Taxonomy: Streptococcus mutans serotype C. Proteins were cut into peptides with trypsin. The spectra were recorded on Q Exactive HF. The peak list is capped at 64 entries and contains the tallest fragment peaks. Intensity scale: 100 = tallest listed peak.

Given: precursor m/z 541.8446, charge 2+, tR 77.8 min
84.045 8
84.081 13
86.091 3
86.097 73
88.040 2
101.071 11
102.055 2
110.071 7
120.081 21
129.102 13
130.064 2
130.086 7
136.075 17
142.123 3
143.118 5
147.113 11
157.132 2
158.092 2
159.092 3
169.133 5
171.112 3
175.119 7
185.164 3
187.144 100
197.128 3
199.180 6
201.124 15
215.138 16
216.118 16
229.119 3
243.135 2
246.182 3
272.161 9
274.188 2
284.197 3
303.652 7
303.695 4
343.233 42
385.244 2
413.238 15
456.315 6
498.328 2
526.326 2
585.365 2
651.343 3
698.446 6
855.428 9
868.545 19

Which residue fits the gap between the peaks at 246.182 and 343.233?
Spacing 97.051 -> proline (P), residue mass 97.053.

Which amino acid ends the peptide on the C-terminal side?
Lysine [K].

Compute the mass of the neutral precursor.
A neutral mass of 1081.675 Da follows from (m/z − 1.00728) × 2.

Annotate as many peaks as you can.
147.113: y1 | 246.182: y2 | 343.233: y3 | 456.315: y4 | 585.365: y5 | 698.446: y6 | 868.545: y8 | 215.138: b2 | 272.161: b3 | 385.244: b4 | 498.328: b5 | 129.102: y1-H2O | 130.086: y1-NH3 | 197.128: b2-H2O | 187.144: a2 | 143.118: internal IG-CO | 171.112: internal IG | 243.135: internal IE | 284.197: internal IGL | 413.238: internal GLIE | 84.045: imm(E-H2O) | 84.081: imm(K-NH3) | 86.097: imm(L/I) | 102.055: imm(E)

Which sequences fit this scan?
TIGLIEIPVK
Est. probability: 99%

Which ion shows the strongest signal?
The peak at m/z 187.144 is a2: the first 2 residues (TI), charge 1+, minus CO.

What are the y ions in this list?
y1, y2, y3, y4, y5, y6 and y8.

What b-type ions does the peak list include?
b2, b3, b4 and b5.

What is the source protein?
Large ribosomal subunit protein bL9 (rplI, Q8DRS8), residues 125 to 134.